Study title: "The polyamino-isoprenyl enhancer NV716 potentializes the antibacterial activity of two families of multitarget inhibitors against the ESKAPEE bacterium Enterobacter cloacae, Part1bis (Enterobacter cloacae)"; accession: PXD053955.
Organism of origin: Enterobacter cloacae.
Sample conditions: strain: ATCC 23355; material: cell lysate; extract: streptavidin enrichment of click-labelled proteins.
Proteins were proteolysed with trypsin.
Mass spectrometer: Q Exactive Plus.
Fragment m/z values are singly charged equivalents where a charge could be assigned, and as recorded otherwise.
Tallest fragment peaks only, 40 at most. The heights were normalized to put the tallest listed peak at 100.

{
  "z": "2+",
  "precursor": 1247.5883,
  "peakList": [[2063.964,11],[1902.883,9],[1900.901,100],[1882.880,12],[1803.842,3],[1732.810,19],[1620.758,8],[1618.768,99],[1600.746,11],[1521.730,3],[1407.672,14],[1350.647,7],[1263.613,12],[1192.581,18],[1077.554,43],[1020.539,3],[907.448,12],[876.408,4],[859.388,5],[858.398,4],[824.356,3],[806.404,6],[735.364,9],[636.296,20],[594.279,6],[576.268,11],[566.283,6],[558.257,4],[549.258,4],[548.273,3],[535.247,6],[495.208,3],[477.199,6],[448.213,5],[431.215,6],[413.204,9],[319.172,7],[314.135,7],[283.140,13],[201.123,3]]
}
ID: VTETYPANPNGSAN(+0.98)GITAVTSESGR
Confidence: 99%
Calculated monoisotopic mass: 2493.1619 Da
Explained intensity: 91%
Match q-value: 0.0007
Protein: Phosphoribosylformylglycinamidine synthase (purL, A0A330GIM3)
Observed mass: 2493.162 Da
Residues whose order the peaks leave open: V1-T2, E3-T4, P9-N10, S23-R25
Peaks accounted for:
m/z 1900.901: y20
m/z 1618.768: y17
m/z 1077.554: y11
m/z 636.296: y6
m/z 1732.810: y18
m/z 1192.581: y12
m/z 1407.672: y15
m/z 283.140: internal PAN
m/z 1882.880: y20-H2O
m/z 1263.613: y13
m/z 907.448: y9
m/z 576.268: b5-H2O
m/z 2063.964: y21
m/z 1600.746: y17-H2O
m/z 735.364: y7
m/z 413.204: b4-H2O
m/z 319.172: y3
m/z 1350.647: y14
m/z 806.404: y8
m/z 431.215: b4
m/z 535.247: y5
m/z 594.279: b5
m/z 566.283: a5
m/z 448.213: y4
m/z 859.388: b8-NH3
m/z 858.398: b8-H2O
m/z 876.408: b8
m/z 201.123: b2
m/z 1803.842: y19
m/z 1020.539: y10
m/z 495.208: internal TETY